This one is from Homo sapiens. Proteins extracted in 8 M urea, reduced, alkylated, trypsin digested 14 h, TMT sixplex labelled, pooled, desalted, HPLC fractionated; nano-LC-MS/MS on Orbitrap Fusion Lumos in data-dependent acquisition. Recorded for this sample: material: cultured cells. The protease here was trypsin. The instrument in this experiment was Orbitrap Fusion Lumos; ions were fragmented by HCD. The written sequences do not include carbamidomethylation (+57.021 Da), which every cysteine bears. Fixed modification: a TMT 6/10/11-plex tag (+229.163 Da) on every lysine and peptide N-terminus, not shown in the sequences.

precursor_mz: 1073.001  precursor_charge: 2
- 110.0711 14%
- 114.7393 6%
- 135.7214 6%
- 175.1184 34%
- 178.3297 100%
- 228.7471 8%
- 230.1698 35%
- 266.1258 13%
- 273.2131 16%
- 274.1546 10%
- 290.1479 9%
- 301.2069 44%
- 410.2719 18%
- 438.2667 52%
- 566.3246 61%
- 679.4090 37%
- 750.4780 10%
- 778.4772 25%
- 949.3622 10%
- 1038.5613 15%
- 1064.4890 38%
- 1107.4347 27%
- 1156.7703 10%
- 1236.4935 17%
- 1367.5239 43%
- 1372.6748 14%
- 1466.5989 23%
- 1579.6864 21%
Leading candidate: AHQLVMEGYNWCHDR
Certainty: firm, 99%
Not ruled out: none
Modifications: only the fixed ones | Theoretical neutral mass: 2143.9883 Da | Share of listed intensity explained: 79% | Observed mass: 2143.987 Da | Stretches of unproven order: G8-N10, W11-H13
Explained peaks: 110.07 is imm(H) | 175.12 is y1 | 230.17 is intact tag | 266.13 is internal HQ | 273.21 is a1 | 290.15 is y2 | 301.21 is b1 | 410.27 is a2 | 438.27 is b2 | 566.32 is b3 | 679.41 is b4 | 750.48 is a5 | 778.48 is b5 | 1038.56 is b7 | 1064.49 is prec-NH3(2+) | 1107.43 is y8 | 1236.49 is y9 | 1367.52 is y10 | 1372.67 is b10 | 1466.60 is y11 | 1579.69 is y12